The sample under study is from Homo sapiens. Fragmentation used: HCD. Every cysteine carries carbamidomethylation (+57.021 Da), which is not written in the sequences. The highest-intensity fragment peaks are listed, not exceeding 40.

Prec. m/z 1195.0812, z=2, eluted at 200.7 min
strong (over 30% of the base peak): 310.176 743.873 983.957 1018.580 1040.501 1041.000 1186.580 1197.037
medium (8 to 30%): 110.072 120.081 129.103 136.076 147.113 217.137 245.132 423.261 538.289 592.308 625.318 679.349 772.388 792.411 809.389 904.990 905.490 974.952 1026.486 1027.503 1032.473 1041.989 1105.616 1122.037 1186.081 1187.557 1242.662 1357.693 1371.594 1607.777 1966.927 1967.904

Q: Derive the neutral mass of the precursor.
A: 2388.148 Da = 2 × (m/z − 1.00728).

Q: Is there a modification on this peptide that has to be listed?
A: None to report.

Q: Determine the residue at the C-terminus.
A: Lysine, written K.

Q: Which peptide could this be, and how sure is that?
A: MIIYRDLISHDEMFSDIYK, 0.99

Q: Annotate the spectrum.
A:
110.072,Imm-H
120.081,Imm-F
129.103,y1-H2O
136.076,Imm-Y
147.113,y1
217.137,a2
245.132,b2
310.176,y2
423.261,y3
538.289,y4
625.318,y5
679.349,b11++
743.873,b12++
772.388,y6
792.411,b6
809.389,b13++
905.490,b7
974.952,b16-H2O++
983.957,b16++
1018.580,b8
1032.473,y8
1040.501,b17++
1041.000,b17++ isotope
1105.616,b9
1122.037,b18++
1186.081,precursor-H2O++
1186.580,precursor-NH3++
1242.662,b10
1357.693,b11
1371.594,y11
1966.927,b16